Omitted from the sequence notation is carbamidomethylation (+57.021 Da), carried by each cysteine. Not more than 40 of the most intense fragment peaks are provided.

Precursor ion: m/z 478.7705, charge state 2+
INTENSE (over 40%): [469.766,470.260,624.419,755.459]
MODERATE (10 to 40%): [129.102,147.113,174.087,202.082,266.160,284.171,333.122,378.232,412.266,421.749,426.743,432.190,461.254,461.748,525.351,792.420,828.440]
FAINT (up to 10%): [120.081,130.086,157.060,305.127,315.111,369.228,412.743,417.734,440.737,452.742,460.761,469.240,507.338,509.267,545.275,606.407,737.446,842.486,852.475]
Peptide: NSMVIKHK, 0.99
Monoisotopic mass: 955.5273 Da
Explained intensity: 82%
Measured neutral mass: 955.526 Da
Order taken from the database: none
Annotated peaks: 147.113: y1, 284.171: y2, 412.266: y3, 525.351: y4, 624.419: y5, 755.459: y6, 378.232: y6²⁺, 842.486: y7, 421.749: y7²⁺, 202.082: b2, 333.122: b3, 432.190: b4, 545.275: b5, 129.102: y1-H2O, 130.086: y1-NH3, 266.160: y2-H2O, 507.338: y4-H2O, 412.743: y7-H2O²⁺, 315.111: b3-H2O, 792.420: b7-H2O, 174.087: a2, 305.127: a3, 469.766: parent-H2O²⁺, 470.260: parent-NH3²⁺

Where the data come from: Conditions of this sample: run type: standard. Peptide fragmentation: HCD. Material: synthetic peptides.